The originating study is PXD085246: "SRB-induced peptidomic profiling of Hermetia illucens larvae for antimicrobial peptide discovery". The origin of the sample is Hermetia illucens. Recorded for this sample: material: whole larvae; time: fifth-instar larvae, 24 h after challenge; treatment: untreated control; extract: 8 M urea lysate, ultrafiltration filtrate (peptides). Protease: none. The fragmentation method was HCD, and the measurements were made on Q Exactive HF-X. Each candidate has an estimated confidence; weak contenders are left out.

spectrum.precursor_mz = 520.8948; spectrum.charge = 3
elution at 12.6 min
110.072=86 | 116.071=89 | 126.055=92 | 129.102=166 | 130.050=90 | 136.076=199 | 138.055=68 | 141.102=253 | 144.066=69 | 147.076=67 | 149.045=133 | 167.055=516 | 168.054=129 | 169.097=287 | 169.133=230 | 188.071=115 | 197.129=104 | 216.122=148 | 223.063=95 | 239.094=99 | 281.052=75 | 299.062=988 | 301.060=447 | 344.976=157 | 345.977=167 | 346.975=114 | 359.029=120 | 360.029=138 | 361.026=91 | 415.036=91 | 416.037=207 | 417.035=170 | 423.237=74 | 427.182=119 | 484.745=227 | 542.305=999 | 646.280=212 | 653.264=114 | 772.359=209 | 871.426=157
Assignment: HTNDGQYVPDDSGR
How sure: 60%
Neutral mass: 1559.663 Da
Labelled peaks:
110.072 → imm. H
136.076 → imm. Y
646.280 → y6
653.264 → b6